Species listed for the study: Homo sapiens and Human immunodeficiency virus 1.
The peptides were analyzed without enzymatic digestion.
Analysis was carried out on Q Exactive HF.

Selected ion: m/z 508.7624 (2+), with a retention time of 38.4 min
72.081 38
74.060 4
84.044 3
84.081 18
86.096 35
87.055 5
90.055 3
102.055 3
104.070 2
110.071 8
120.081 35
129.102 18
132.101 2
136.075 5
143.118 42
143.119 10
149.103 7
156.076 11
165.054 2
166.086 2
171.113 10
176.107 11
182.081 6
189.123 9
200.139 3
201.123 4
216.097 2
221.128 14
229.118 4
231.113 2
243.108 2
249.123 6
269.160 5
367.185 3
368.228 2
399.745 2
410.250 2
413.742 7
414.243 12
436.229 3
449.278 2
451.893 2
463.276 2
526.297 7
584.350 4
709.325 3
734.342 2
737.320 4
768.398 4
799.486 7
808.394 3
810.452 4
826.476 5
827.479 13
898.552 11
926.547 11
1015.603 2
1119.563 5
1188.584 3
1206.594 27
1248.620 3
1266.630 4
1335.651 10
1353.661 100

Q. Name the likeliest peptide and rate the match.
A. FTNQGTVIH (confidence 0.99)

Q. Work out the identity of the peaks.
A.
72.081  immonium V
74.060  immonium T
84.044  immonium Q-NH3
86.096  immonium L/I
87.055  immonium N
110.071  immonium H
120.081  immonium F
156.076  y1
221.128  a2
231.113  b2-H2O
249.123  b2
269.160  y2
368.228  y3
526.297  y5
768.398  y7

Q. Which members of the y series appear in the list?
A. y1, y2, y3, y5 and y7.

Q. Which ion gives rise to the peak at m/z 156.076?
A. m/z 156.076 is assigned as y1, that is, the last residue (H), charge 1+.

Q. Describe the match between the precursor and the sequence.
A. The deviation from the calculated m/z of 508.7616 is +1.5 ppm.

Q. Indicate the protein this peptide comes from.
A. Transcription factor BTF3 (BTF3, P20290, Homo sapiens), residues 109 to 117.